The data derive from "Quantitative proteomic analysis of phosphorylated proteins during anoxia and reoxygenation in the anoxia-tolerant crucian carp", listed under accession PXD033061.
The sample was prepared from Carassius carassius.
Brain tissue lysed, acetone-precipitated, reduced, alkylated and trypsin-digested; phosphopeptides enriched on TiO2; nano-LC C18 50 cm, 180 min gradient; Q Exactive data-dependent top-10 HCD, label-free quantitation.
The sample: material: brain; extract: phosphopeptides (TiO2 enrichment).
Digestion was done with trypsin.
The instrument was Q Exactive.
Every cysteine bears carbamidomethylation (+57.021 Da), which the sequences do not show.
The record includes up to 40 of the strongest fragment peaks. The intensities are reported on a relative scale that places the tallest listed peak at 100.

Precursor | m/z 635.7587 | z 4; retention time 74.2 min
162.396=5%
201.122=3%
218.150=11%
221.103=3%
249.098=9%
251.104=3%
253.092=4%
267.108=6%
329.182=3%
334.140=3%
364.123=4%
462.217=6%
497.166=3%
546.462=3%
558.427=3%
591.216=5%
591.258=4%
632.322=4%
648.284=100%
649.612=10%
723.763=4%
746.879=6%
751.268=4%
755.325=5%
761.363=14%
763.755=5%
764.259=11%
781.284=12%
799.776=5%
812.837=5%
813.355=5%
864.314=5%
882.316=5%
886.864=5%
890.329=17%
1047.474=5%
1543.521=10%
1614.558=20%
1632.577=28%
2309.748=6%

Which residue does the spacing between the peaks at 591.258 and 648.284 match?
The interval measures 57.026 and matches glycine (G), residue mass 57.021.

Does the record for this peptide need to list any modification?
No modification to report.

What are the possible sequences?
EHDDGTNFDYDHDAFLGEDEAK
Estimated confidence: very high

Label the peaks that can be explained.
{"y2-NH3": 201.122, "y2": 218.150, "b2-H2O": 249.098, "int. HD": 253.092, "b2": 267.108, "y3-H2O": 329.182, "int. DAF": 334.140, "b3-H2O": 364.123, "y4": 462.217, "b4": 497.166, "y5": 591.258, "y6": 648.284, "b12(2+)": 723.763, "b7-H2O": 751.268, "y13(2+)": 755.325, "y7": 761.363, "b13(2+)": 781.284, "y14(2+)": 812.837, "b15(2+)": 890.329, "b13-H2O": 1543.521, "b14-H2O": 1614.558, "b14": 1632.577}

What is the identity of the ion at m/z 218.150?
m/z 218.150 is y2: the last 2 residues (AK), charge 1+.

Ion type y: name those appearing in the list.
y2, y4, y5, y6, y7, y13 and y14.